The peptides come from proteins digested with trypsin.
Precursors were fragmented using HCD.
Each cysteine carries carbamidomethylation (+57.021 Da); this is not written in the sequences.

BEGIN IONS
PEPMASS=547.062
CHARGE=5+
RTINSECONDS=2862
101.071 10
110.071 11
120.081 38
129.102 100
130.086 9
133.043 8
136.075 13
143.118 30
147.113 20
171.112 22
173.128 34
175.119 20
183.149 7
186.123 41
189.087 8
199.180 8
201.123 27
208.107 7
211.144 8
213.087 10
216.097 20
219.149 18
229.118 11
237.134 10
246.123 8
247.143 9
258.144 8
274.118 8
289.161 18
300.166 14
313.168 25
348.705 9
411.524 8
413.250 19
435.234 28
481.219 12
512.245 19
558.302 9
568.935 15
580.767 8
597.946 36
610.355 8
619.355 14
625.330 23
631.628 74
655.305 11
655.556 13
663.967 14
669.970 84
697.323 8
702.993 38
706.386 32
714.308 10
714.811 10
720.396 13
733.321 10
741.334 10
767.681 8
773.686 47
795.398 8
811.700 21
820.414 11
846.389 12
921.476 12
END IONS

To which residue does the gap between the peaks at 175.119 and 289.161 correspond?
A difference of 114.042 is observed; it matches asparagine (N), residue mass 114.043.

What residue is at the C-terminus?
Arginine, symbol R.

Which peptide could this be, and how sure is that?
LGKNPDVDTSFLPDRDREEEENR
Certainty: 99%

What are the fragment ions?
120.081 imm F, 143.118 a2, 171.112 b2, 175.119 y1, 183.149 internal LP-CO, 186.123 internal GK, 189.087 internal TS, 211.144 internal LP, 213.087 internal PD, 247.143 b5-NH3++, 289.161 y2, 300.166 internal GKN, 313.168 b6++, 411.524 y9+++, 413.250 b4, 481.219 y7++, 568.935 y13+++, 597.946 y14+++, 625.330 b6, 631.628 y15+++, 669.970 y16+++, 702.993 y17+++, 706.386 b7-H2O, 714.308 y11-NH3++, 714.811 y11-NH3++ isotope, 741.334 y18+++, 773.686 y19+++, 811.700 y20+++

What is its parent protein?
Protein FAM50A (FAM50A, Q14320), residues 156 to 178; the same sequence is also encoded elsewhere (other genes: 1).